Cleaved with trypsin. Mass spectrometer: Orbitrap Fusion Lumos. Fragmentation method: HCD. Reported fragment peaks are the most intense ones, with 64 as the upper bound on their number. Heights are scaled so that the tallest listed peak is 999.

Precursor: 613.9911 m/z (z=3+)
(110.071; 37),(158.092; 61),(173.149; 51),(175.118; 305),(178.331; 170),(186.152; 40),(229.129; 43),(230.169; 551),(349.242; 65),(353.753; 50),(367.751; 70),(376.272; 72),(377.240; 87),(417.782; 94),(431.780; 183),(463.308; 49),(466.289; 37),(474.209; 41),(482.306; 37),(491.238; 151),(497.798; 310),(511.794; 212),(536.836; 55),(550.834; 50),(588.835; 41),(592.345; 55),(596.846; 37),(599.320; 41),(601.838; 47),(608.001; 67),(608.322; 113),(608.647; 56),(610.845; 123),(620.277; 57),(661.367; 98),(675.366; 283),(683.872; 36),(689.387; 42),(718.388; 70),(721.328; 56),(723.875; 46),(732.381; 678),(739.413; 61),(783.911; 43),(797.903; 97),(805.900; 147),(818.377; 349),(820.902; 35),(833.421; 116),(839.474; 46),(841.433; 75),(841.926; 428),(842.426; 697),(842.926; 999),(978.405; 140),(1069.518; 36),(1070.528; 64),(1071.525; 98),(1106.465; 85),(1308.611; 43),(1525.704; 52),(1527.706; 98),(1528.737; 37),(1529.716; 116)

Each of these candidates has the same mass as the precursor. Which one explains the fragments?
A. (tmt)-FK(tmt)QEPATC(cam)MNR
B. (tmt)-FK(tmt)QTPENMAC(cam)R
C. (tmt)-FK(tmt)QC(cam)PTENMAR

Pick C, (tmt)-FK(tmt)QC(cam)PTENMAR.

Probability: 99%
Peak assignments: [(175.118, "y1"), (491.238, "y4"), (620.277, "y5"), (721.328, "y6"), (818.377, "y7"), (978.405, "y8"), (1106.465, "y9"), (377.240, "b1"), (367.751, "b2^2"), (431.780, "b3^2"), (511.794, "b4^2"), (610.845, "b6^2"), (675.366, "b7^2"), (732.381, "b8^2"), (797.903, "b9^2"), (833.421, "b10^2"), (158.092, "y1-NH3"), (229.129, "y2-NH3"), (474.209, "y4-NH3"), (601.838, "b6-H2O^2"), (723.875, "b8-NH3^2"), (349.242, "a1"), (608.322, "p-NH3^3"), (230.169, "intact tag")]